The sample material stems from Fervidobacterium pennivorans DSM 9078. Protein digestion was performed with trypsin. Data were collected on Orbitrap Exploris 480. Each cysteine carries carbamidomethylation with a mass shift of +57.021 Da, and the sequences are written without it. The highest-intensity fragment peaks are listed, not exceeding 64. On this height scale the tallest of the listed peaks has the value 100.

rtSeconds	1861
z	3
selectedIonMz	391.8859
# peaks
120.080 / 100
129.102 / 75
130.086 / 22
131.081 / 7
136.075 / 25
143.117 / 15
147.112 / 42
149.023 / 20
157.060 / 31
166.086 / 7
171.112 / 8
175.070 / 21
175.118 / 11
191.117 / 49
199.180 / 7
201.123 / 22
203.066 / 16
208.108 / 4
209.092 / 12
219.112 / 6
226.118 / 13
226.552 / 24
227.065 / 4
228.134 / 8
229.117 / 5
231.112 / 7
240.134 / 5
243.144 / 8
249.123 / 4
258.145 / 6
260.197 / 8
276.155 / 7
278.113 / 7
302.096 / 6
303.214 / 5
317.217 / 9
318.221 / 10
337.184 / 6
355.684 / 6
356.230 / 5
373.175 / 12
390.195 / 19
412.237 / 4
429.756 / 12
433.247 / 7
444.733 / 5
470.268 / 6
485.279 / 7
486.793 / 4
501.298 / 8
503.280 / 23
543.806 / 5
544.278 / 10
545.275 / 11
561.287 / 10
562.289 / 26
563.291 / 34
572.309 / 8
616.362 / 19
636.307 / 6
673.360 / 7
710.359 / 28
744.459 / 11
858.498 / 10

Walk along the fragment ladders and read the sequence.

Given a precursor m/z of 391.8859 and a charge of 3+, the neutral mass equals 1172.636 Da.

The y ladder begins at 19.018 (water plus a proton) and is read from the C-terminus:
y1 147.112: +128.094 = K
y2 276.155: +129.043 = E
y3 390.195: +114.040 = N
y4 503.280: +113.085 = L/I
y5 616.362: +113.082 = L/I
y6 744.459: +128.097 = K
y7 858.498: +114.039 = N
Beyond the last y ion, up to the whole peptide (MH+): 315.15 = a stretch that the mass alone does not identify

Putting the steps together: [315.15 Da]NKLLNEK. This is not a full sequence. Leu and Ile weigh the same, so both are written L.

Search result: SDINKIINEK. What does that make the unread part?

315.15 = SDI (calculated 315.143)
Calculated mass 1172.640 Da; observed 1172.636 Da.

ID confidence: 99%
Ions assigned: 129.102: y1-H2O, 130.086: y1-NH3, 147.112: y1, 175.070: a2, 203.066: b2, 258.145: y2-H2O, 276.155: y2, 356.230: int. INK, 373.175: y3-NH3, 390.195: y3, 429.756: y7++, 503.280: y4, 543.806: y9++, 616.362: y5, 744.459: y6, 858.498: y7